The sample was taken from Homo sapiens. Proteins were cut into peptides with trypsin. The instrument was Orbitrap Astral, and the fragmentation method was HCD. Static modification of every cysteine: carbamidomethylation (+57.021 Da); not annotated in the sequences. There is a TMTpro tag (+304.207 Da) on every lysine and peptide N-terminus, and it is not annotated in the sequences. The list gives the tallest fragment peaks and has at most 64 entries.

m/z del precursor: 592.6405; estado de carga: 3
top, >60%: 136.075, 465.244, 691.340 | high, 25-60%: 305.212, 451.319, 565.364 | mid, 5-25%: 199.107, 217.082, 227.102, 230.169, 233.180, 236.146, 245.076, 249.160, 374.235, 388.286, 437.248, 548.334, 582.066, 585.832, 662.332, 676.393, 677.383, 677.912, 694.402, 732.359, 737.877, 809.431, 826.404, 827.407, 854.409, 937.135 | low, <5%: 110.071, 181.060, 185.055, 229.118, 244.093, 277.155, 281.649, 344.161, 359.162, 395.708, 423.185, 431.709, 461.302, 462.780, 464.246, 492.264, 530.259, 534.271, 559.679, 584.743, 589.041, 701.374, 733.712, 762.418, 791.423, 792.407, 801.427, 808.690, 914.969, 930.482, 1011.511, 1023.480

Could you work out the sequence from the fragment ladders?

Precursor at m/z 592.6405 and 3+, hence neutral mass 1774.900 Da.

y fragments, read from the C-terminus, starting with one water and one proton (19.018):
y1 451.319: +432.301 = K(+304.21)
y2 565.364: +114.045 = N
y3 694.402: +129.038 = E
y4 809.431: +115.029 = D
Beyond the last y ion, up to the whole peptide (MH+): 966.48 = an unread stretch

The b-ion series, read from the N-terminus, with a start of 1.007 (one proton):
b1 465.244: +464.237 = C(+57.02) with the terminal +304.21
b3 691.340: +226.096 = a gap consistent with E + P
b4 854.409: +163.069 = Y

b 854.409 plus y 809.431 differs from the neutral mass plus two protons by 113.07 = L/I

The steps fix C(226.096 Da)YLDENK, where a mass stands for residues that they leave open. L is written for L/I.

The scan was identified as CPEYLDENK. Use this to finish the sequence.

Gap 226.096 -> PE (226.095)
The peptide's calculated mass is 1774.906 Da.

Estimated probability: 0.99
Ions assigned:
136.075 → imm Y
199.107 → int(PE-CO)
217.082 → int(DE-CO)
227.102 → int(PE)
229.118 → int(LD)
244.093 → int(EN)
245.076 → int(DE)
249.160 → int(YL-CO)
277.155 → int(YL)
305.212 → intact tag
437.248 → a1
451.319 → y1
465.244 → b1
548.334 → y2-NH3
565.364 → y2
676.393 → y3-H2O
677.383 → y3-NH3
691.340 → b3
694.402 → y3
791.423 → y4-H2O
792.407 → y4-NH3
809.431 → y4
826.404 → a4
854.409 → b4